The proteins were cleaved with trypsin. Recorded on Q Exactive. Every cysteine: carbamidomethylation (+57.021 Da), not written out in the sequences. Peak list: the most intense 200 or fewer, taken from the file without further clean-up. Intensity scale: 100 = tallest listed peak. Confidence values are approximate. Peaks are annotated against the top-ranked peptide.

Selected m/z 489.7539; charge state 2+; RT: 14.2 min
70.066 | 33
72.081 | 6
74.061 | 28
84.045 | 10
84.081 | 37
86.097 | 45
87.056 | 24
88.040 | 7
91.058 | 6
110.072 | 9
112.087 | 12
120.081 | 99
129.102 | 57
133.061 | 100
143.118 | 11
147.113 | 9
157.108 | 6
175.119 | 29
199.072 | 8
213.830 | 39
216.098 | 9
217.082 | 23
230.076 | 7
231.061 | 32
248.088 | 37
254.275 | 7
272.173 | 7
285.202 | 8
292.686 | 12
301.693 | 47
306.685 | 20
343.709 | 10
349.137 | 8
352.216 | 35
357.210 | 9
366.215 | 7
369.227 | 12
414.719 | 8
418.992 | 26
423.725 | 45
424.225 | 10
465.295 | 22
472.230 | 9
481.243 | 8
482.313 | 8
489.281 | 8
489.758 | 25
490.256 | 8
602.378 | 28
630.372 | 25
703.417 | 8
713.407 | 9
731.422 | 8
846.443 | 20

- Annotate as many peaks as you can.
  133.061: y1+
248.088: y2+
349.137: y3+
285.202: b2+
630.372: b5+
731.422: b6+
366.215: b6++
846.443: b7+
423.725: b7++
230.076: y2-H2O+
231.061: y2-NH3+
465.295: b4-H2O+
306.685: b5-H2O++
713.407: b6-H2O+
357.210: b6-H2O++
414.719: b7-H2O++
602.378: a5+
481.243: prec-NH3++
199.072: internal TD-H2O
217.082: internal TD
70.066: imm. P
74.061: imm. T
84.081: imm. K-NH3
87.056: imm. N
88.040: imm. D
112.087: imm. R-NH3
120.081: imm. F
424.225: b7++ isotope

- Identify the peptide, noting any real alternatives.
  {"RKPTFTDN": "confident"}